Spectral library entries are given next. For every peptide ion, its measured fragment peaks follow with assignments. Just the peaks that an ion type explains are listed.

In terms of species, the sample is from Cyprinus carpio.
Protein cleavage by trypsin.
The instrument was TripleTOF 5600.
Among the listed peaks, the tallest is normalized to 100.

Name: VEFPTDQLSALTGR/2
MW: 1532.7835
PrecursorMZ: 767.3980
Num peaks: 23
120.080 20 imm F
201.122 32 a2
229.122 72 b2
232.138 14 y2
314.132 29 PTD internal
333.187 20 y3
345.138 14 TDQ internal
400.218 41 QLSA internal
517.309 28 y5
555.278 17 PTDQL internal
571.302 17 y11-NH3++
574.280 20 b5
579.809 35 y11++
604.339 100 y6
653.338 22 y12++
717.425 43 y7
828.465 14 y8-NH3
845.481 37 y8
960.505 40 y9
1061.552 32 y10
1158.616 95 y11
1305.691 11 y12
1417.714 8 y13-NH3
Probability: 0.99

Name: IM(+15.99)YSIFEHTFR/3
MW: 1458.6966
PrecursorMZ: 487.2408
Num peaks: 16
110.069 16 imm H
120.079 29 imm F
136.077 38 imm Y
311.108 21 M(+15.99)Y internal
322.194 27 y2
423.228 21 y3
518.766 21 y8++
560.293 41 y4
591.292 12 y9-H2O++
600.307 38 y9++
673.828 28 y10++
689.338 63 y5
836.416 100 y6
932.453 8 y7-NH3
949.495 41 y7
1036.531 36 y8
Probability: 0.99